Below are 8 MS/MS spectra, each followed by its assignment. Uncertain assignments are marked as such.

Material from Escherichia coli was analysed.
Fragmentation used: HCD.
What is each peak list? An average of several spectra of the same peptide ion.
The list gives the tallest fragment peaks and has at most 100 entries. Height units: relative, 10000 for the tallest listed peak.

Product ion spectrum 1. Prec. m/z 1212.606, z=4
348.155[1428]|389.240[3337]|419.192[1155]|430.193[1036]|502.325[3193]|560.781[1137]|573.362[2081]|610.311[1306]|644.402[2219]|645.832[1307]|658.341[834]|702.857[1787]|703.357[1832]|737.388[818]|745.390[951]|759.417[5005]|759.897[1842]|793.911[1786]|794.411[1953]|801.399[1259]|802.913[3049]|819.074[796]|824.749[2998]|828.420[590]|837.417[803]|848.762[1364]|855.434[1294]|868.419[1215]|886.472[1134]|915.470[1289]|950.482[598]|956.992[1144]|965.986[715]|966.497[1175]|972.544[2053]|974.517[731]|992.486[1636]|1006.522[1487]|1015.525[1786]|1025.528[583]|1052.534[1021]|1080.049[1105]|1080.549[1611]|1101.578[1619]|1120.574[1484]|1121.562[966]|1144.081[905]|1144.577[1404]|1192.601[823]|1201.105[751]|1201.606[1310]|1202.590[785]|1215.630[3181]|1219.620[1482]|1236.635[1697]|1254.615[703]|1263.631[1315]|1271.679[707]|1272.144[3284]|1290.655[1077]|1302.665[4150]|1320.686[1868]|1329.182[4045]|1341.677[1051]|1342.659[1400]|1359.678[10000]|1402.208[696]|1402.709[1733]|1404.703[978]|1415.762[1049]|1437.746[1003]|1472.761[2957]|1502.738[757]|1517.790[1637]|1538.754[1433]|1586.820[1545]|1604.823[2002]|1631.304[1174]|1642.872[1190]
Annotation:
389.240	y3 +LEK
502.325	y4 +L
573.362	y5 +A
644.402	y6 +A
759.417	y7 +D
972.544	y9 +NV
1101.578	y10 +E
1215.630	y11 +N
1302.665	y12 +S
1359.678	y13 +G
1472.761	y14 +L
1642.872	y16 +GL
886.472	y17^2 +E
855.434	b7
992.486	b8 +H
1120.574	b9 +Q
560.781	b9^2
1219.620	b10 +V
610.311	b10^2
1290.655	b11 +A
645.832	b11^2
1404.703	b12 +N
702.857	b12^2
1517.790	b13 +L
1604.823	b14 +S
802.913	b14^2
915.470	b16^2 +PQ
965.986	b17^2 +T
1015.525	b18^2 +V
1080.049	b19^2 +E
1144.577	b20^2 +Q(deam)
1538.754	b28^2
1341.677	y13-H2O
1342.659	y13-NH3
1272.144	y25-NH3^2
837.417	b7-H2O
1201.606	b10-H2O
1202.590	b10-NH3
1586.820	b14-H2O
793.911	b14-H2O^2
794.411	b14-NH3^2
956.992	b17-H2O^2
1006.522	b18-H2O^2
348.155	int(FAE)
419.192	int(FAEA)
703.357	b12^2+i
966.497	b17^2+i
1080.549	b19^2+i
1121.562	b9+i
Shortlist:
* LQEHFTVHQVANLSPQTVEQ(deam)N(deam)AAIFAEAEGLLGSNENVDAALLEK - tentative
* LQEHFTVHQVANLSPQTVEQN(deam)AAIFAEAEGLLGSN(deam)ENVDAALLEK - speculative
Positional isomers that this scan does not fully resolve.

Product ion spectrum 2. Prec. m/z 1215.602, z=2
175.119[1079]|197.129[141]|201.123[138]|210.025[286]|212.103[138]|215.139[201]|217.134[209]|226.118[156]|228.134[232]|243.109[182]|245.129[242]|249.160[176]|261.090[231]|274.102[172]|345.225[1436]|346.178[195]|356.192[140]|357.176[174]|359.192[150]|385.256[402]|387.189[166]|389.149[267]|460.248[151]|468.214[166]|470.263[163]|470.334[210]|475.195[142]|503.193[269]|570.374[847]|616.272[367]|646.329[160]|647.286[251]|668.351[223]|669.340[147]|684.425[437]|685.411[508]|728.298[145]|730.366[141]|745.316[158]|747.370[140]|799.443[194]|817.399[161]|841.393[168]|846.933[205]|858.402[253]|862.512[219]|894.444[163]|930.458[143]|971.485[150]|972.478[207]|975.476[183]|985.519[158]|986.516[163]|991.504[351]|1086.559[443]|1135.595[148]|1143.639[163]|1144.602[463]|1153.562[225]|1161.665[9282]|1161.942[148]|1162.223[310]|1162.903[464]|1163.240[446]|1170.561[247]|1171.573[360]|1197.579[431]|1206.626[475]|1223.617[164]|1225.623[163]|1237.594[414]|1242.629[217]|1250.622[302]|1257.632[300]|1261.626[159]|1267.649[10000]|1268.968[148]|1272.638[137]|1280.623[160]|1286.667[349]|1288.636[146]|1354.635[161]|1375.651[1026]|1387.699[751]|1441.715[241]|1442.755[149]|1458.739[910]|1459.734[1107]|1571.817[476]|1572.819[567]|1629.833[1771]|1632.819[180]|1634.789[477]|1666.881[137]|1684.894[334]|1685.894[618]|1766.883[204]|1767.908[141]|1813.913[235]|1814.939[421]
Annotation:
175.119	y1 +R
385.256	y3 +PI
570.374	y5 +GK
685.411	y6 +N(deam)
986.516	y8 +WD
1459.734	y13
730.366	y13^2
1572.819	y14 +L
1685.894	y15 +L
1814.939	y16 +E
261.090	b2 +ME
389.149	b3 +Q
503.193	b4 +N
616.272	b5 +L
745.316	b6 +E
858.402	b7 +L
971.485	b8 +L
1441.715	y13-H2O
728.298	b6-NH3
841.393	b7-NH3
1197.579	b11-NH3
475.195	a4
Shortlist:
* MEQNLELLATAETWDN(deam)GKPIR - good
* MEQN(deam)LELLATAETWDNGKPIR - speculative
Positional isomers that this scan does not fully resolve.

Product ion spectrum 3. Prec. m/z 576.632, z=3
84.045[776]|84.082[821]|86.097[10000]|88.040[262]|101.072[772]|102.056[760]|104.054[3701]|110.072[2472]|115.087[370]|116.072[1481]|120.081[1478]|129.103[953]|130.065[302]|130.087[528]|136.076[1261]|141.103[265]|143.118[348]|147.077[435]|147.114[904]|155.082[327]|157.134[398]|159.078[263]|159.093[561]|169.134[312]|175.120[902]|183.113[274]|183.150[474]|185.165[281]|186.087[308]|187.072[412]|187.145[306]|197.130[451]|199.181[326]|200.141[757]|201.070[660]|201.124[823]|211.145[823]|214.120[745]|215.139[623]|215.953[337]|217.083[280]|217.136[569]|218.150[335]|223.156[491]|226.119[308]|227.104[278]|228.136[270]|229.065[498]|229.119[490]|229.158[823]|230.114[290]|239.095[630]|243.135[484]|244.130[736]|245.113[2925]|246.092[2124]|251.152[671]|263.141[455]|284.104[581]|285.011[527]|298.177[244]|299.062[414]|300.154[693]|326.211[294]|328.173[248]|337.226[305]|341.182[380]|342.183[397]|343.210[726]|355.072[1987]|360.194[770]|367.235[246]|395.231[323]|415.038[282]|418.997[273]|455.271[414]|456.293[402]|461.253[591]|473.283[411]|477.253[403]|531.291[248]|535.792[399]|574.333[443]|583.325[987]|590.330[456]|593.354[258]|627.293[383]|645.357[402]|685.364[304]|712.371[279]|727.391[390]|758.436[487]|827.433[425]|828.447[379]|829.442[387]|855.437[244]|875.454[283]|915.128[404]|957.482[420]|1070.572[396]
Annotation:
147.114	y1 +K
218.150	y2 +A
477.253	y5 +GMA
590.330	y6 +L
727.391	y7 +H
828.447	y8 +T
957.482	y9 +E
1070.572	y10 +L
535.792	y10^2
129.103	y1-H2O
130.087	y1-NH3
200.141	y2-H2O
201.124	y2-NH3
583.325	y11-H2O^2
229.065	b2-H2O
84.045	imm. E-H2O
84.082	imm. K-NH3
86.097	imm. L/I
101.072	imm. Q
102.056	imm. E
104.054	imm. M
110.072	imm. H
829.442	y8+i
Shortlist:
* MN(deam)IGQILETHLGMAAK - tentative
* MNIGQ(deam)ILETHLGMAAK - tentative
Positional isomers that this scan does not fully resolve.

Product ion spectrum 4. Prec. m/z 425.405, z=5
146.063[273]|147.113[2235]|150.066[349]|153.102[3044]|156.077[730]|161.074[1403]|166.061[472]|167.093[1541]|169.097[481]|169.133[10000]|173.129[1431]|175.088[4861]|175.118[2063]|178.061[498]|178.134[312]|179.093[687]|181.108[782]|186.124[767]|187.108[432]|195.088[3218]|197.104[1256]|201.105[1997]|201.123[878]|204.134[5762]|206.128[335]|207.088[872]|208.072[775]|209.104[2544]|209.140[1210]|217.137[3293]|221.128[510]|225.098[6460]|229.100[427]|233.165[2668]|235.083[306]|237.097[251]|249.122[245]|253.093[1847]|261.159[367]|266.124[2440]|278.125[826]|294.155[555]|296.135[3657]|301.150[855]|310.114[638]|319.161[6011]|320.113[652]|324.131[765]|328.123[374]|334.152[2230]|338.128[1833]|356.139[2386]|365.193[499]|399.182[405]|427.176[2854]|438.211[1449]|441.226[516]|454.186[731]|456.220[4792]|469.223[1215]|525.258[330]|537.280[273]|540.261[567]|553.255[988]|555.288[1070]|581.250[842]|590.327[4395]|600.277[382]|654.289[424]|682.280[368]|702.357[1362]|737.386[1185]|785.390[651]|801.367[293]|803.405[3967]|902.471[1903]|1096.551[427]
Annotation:
147.113	y1 +K
204.134	y2 +G
319.161	y3 +N(deam)
456.220	y4 +H
555.288	y5 +V
702.357	y6 +F
803.405	y7 +T
902.471	y8 +V
1096.551	y10 +GH
469.223	b4
540.261	b5 +A
186.124	y2-H2O
187.108	y2-NH3
301.150	y3-H2O
438.211	y4-H2O
785.390	y7-H2O
217.137	a2
441.226	a4
266.124	int(AGH)
278.125	int(SHA-H2O)
294.155	int(GHV)
296.135	int(SHA)
310.114	int(HN(deam)G)
320.113	int(MGM)
338.128	int(MSH-H2O)
356.139	int(MSH)
365.193	int(AGHV)
427.176	int(MSHA)
Shortlist:
* LMSHAPMGMAGHVTFVHN(deam)GK - firm

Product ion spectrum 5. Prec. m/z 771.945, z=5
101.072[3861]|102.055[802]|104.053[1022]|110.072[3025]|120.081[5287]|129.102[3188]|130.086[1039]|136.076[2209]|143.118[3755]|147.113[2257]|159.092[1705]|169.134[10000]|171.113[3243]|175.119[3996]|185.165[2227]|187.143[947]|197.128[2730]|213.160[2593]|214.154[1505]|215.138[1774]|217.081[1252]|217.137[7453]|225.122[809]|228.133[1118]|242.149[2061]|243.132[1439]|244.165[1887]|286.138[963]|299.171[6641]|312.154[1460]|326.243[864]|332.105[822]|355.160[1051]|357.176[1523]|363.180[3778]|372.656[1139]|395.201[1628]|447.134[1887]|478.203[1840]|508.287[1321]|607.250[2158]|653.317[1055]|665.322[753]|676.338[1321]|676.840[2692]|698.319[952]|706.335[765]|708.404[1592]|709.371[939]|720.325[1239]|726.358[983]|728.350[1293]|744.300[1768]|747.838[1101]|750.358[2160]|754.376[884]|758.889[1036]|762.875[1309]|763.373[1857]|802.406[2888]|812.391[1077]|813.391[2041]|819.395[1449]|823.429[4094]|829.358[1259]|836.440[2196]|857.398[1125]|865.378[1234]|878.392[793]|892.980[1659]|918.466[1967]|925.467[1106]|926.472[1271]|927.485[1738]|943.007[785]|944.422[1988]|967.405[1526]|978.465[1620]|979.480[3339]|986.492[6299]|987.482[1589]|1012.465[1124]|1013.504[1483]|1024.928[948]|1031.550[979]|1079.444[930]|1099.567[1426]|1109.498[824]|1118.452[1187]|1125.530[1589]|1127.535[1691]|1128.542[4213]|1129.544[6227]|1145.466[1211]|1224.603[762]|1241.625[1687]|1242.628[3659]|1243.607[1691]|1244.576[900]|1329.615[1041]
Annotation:
175.119	y1 +R
363.180	y3 +GM
478.203	y4 +N(deam)
607.250	y5 +E
744.300	y6 +H
372.656	y6^2
857.398	y7 +L
944.422	y8 +S
747.838	y13^2
878.392	y15^2 +NF
1145.466	y19^2
829.358	y21^3 +PV
1079.444	y18-NH3^2
217.137	a2
312.154	int(PVD)
357.176	int(LAN(deam)G)
101.072	imm. Q
102.055	imm. E
104.053	imm. M
110.072	imm. H
120.081	imm. F
Shortlist:
* LMLAN(deam)GQHEVEFPVDQC(cam)MNFHADNLSLHEN(deam)GMR - good

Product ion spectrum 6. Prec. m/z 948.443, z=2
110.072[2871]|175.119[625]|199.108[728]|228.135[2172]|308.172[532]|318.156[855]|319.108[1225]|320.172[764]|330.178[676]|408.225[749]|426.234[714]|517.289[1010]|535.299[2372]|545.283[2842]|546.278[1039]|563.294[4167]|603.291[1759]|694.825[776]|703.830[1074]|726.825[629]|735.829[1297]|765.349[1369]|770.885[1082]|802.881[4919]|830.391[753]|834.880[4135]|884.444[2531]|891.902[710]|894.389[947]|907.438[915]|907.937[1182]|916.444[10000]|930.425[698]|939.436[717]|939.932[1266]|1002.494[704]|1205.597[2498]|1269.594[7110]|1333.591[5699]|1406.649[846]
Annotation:
175.119	y1 +R
894.389	y6
1333.591	y10
735.829	y11^2 +H
834.880	y13^2 +PT
891.902	y14^2 +N
228.135	b2 +LN
426.234	b4 +PT
563.294	b5 +H
1002.494	b9
830.391	y6-CH4SO
1269.594	y10-CH4SO
1406.649	y11-CH4SO
703.830	y11-CH4SO^2
726.825	y11-H2O^2
802.881	y13-CH4SO^2
408.225	b4-H2O
545.283	b5-H2O
535.299	a5
916.444	prec-CH4SO^2
939.436	prec-H2O^2
939.932	prec-NH3^2
199.108	int(PT)
110.072	imm. H
546.278	b5-H2O+i
Shortlist:
* LNPTHPNIDYVM(ox)YM(ox)R - good

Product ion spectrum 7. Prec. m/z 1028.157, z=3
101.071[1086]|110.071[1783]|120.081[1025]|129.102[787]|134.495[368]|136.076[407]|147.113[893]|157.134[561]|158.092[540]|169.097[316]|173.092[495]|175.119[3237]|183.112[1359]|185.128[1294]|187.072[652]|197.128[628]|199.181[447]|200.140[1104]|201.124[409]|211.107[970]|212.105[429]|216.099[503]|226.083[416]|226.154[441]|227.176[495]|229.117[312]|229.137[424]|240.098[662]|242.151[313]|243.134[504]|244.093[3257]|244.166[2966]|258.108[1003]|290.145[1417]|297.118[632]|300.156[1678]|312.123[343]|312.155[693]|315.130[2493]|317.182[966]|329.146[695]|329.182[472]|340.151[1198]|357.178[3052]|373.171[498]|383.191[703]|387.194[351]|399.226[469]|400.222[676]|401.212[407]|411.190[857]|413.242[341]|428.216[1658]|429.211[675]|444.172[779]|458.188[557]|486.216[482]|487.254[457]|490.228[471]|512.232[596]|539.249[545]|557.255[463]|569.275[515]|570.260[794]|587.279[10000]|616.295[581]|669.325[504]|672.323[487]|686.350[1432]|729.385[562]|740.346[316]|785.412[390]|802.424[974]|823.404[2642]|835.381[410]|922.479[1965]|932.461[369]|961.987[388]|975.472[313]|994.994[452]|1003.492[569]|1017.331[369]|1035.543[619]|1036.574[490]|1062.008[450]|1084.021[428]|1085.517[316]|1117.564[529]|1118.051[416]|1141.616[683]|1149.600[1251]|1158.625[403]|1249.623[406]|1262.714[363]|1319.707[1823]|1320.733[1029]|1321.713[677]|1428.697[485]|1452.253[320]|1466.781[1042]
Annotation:
175.119	y1 +R
290.145	y2 +D
490.228	y4 +AE
587.279	y5 +P
686.350	y6 +V
823.404	y7 +H
922.479	y8 +V
1035.543	y9 +I
1149.600	y10 +N
1319.707	y12 +GL
1466.781	y13 +F
802.424	y14^2 +H
961.987	y17^2 +FGD
229.117	b2 +LN(deam)
158.092	y1-NH3
569.275	y5-H2O
570.260	y5-NH3
669.325	y6-NH3
1084.021	y19-H2O^2
211.107	b2-H2O
340.151	b3-H2O
411.190	b4-H2O
201.124	a2
169.097	int(PA)
197.128	int(VP)
240.098	int(EQ-H2O)
258.108	int(EQ)
329.146	int(AEQ)
357.178	int(EQV)
428.216	int(AEQV)
458.188	int(EAEQ)
101.071	imm. Q
110.071	imm. H
120.081	imm. F
Shortlist:
* LN(deam)EAEQVLDM(ox)FGDHFGLNIVHVPAEDR - fair
* LNEAEQ(deam)VLDM(ox)FGDHFGLNIVHVPAEDR - speculative
Positional isomers that this scan does not fully resolve.

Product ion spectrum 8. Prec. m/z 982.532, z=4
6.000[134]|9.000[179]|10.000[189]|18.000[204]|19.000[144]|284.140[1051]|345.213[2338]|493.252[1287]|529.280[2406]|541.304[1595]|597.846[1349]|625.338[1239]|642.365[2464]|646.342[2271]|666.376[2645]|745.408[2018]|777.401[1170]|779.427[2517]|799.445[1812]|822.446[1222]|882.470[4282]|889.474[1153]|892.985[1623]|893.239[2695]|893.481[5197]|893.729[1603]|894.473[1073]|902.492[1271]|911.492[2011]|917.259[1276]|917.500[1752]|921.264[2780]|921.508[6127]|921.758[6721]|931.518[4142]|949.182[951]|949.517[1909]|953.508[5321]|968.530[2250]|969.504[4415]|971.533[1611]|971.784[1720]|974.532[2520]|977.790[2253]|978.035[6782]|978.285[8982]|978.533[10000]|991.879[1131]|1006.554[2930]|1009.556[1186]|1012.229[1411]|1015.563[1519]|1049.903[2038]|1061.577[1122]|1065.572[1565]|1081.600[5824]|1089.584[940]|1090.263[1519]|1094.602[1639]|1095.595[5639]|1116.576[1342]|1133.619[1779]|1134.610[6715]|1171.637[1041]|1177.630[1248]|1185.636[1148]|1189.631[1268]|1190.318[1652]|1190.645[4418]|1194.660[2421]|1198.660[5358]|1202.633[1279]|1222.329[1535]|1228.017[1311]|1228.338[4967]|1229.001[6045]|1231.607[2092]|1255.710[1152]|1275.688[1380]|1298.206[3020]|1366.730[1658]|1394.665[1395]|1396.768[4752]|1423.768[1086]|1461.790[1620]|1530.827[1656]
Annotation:
345.213	y3 +TPK
646.342	y6 +TAE
745.408	y7 +V
882.470	y8 +H
953.508	y9 +A
1081.600	y10 +K
541.304	y10^2
597.846	y11^2 +I
666.376	y12^2 +H
1198.660	y21^2
799.445	y21^3
1396.768	y24^2 +PWL
931.518	y24^3
1133.619	y29^3
1171.637	y30^3 +N
1190.645	y31^3 +G
893.239	y31^4
1228.338	y32^3 +I
921.508	y32^4
529.280	b5
642.365	b6 +I
779.427	b7 +H
1177.630	b20^2
1423.768	b24^2
949.517	b24^3
1061.577	b27^3 +KAH
1094.602	b28^3 +V
625.338	b6-NH3
978.035	prec-H2O^4
978.285	prec-NH3^4
284.140	int(PW)
893.481	y31^4+i
893.729	y31^4+2i
921.758	y32^4+i
978.533	prec-NH3^4+i
Shortlist:
* MIIGNIHN(deam)LQPWLPQELRQAIEHIKAHVTAETPK - good